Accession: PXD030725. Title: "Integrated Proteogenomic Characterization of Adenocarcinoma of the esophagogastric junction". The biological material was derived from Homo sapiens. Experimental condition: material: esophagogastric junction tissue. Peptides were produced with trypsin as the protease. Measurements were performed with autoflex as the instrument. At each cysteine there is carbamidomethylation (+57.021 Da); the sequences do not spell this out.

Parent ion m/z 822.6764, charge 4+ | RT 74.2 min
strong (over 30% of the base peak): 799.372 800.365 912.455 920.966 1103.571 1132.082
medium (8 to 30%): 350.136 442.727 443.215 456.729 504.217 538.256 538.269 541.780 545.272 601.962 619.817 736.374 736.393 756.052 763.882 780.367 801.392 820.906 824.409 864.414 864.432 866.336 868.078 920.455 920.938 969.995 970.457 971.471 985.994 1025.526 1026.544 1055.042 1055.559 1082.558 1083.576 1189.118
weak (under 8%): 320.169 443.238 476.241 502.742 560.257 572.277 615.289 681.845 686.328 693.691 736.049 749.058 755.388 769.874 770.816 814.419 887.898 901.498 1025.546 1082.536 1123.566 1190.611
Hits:
* HIDATFNIIGPGIVLSNPDRPCHQIDLFK	strong
Modified residues: only the fixed ones
Monoisotopic mass: 3286.6921 Da
Precursor mass error: -4.7 ppm
Explained intensity: 44%
Backbone bonds with an ion: 9 of 28
Cleavage: one end was not made by the enzyme
Fragment ions: 456.729: b8++ | 538.256: b5 | 541.780: b10++ | 736.049: y19+++ | 799.372: b7 | 912.455: b8 | 920.455: y15++ | 969.995: y16++ | 1025.546: b9 | 1026.544: y17++ | 1055.042: y18++ | 1082.558: b10 | 1103.571: y19++ | 1123.566: y20-NH3++ | 1132.082: y20++